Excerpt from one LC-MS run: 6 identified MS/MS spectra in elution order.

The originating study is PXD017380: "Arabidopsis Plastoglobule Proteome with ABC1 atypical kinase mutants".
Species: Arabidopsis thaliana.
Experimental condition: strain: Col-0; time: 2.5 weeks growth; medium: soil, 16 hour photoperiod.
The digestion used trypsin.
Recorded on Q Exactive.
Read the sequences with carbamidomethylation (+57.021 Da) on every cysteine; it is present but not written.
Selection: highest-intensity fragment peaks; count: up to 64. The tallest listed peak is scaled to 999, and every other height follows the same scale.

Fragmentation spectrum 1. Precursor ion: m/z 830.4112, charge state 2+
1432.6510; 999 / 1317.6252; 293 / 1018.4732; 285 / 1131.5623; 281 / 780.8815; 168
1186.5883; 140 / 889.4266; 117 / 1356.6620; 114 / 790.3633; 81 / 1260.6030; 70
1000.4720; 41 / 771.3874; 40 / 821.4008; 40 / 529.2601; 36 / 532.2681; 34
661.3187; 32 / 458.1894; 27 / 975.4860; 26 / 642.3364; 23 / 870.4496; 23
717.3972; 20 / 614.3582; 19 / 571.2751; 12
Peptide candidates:
- VKDGEIEVEEIDER	secure
PTMs: none | Mass error: +4.8 ppm | Intensity explained: 92% | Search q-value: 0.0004 | Species: Arabidopsis thaliana | Observed mass: 1658.808 Da | Order not shown by the fragments: I11-D12, E13-R14
Interpreted peaks:
y12 1432.6510
y11 1317.6252
y8 1018.4732
y9 1131.5623
y13^2+ 780.8815
y7 889.4266
b12 1356.6620
y6 790.3633
y10 1260.6030
y8-H2O 1000.4720
b7 771.3874
precursor-H2O^2+ 821.4008
b5 529.2601
y4 532.2681
y5 661.3187
b6 642.3364
b8 870.4496
a6 614.3582

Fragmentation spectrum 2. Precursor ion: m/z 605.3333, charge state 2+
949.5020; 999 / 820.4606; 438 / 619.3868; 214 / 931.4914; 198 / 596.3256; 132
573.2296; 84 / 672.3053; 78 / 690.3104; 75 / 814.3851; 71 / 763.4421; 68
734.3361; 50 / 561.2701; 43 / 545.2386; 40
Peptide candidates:
- FIEGGSPYVLK	probable
PTMs: none | Mass error: +6.5 ppm | Intensity explained: 82% | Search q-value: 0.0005 | Observed mass: 1208.652 Da | Order not shown by the fragments: F1-I2, G5-S6, P7-K11
Interpreted peaks:
y9 949.5020
y8 820.4606
y5 619.3868
y9-H2O 931.4914
precursor-H2O^2+ 596.3256
y7 763.4421

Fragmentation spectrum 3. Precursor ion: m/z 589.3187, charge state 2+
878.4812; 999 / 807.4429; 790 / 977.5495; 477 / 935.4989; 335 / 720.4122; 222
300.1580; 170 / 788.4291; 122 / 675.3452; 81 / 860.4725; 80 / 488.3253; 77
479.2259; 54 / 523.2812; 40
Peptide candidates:
- AEVASMTSLLR	secure
PTMs: none | Mass error: +4.7 ppm | Intensity explained: 82% | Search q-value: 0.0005 | Observed mass: 1176.623 Da | Order not shown by the fragments: A1-E2, M6-T7, S8-R11
Interpreted peaks:
y8 878.4812
y7 807.4429
y9 977.5495
y6 720.4122
b3 300.1580
y8-H2O 860.4725
y4 488.3253

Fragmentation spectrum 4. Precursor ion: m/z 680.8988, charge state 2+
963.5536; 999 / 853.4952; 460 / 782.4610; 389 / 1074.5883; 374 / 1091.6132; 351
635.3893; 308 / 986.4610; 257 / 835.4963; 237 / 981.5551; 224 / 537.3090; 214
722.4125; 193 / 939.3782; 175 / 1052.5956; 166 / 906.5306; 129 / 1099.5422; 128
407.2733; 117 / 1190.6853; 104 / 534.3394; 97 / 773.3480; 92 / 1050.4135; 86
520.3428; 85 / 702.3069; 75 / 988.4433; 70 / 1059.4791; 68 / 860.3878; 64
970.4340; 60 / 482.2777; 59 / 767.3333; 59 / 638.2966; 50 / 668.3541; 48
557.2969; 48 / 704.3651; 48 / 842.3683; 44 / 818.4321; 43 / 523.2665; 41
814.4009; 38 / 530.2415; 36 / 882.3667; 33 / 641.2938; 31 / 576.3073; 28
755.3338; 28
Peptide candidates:
- VAVQGALSDIFLK	secure
PTMs: none | Mass error: +5.0 ppm | Intensity explained: 47% | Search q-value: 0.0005 | Observed mass: 1359.783 Da | Order not shown by the fragments: V1-A2, S8-D9, F11-K13
Interpreted peaks:
y9 963.5536
y10-NH3 1074.5883
y10 1091.6132
y7 835.4963
y10-H2O^2+ 537.3090
y6 722.4125
y8 906.5306
y3 407.2733
y11 1190.6853
y4 520.3428
y9^2+ 482.2777

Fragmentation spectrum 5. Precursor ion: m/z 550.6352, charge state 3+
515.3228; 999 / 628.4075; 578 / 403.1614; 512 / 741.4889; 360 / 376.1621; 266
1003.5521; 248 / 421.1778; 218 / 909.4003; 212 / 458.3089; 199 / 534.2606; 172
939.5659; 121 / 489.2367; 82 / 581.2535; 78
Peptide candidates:
- EYQIIDM[+15.9949]LIGPTLK	probable
PTMs: oxidation on M7 | Mass error: +5.6 ppm | Intensity explained: 86% | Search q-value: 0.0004 | Observed mass: 1648.884 Da | Order not shown by the fragments: E1-Q3, D6-M7, P11-K14
Interpreted peaks:
y5 515.3228
y6 628.4075
b3-H2O 403.1614
y7 741.4889
y9 1003.5521
b3 421.1778
b7 909.4003
y4 458.3089
b4 534.2606

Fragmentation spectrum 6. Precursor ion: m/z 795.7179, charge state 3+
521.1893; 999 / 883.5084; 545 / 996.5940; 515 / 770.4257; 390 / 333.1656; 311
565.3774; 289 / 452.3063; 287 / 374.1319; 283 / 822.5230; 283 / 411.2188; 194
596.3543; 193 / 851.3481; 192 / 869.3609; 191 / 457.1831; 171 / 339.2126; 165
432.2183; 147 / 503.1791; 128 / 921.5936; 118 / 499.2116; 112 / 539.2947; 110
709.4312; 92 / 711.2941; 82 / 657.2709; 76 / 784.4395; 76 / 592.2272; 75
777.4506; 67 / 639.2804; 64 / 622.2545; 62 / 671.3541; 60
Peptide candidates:
- FGQVPAGLIIPDPATNDSAPM[+15.9949]EE	probable
PTMs: oxidation on M21 | Mass error: +4.7 ppm | Intensity explained: 46% | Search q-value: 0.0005 | Observed mass: 2384.132 Da | Order not shown by the fragments: F1-V4, P5-L8, P11-S18, P20-E23
Interpreted peaks:
y4 521.1893
b9 883.5084
b10 996.5940
b8 770.4257
b4 432.2183
y4-H2O 503.1791
int(PATND) 499.2116
y5 592.2272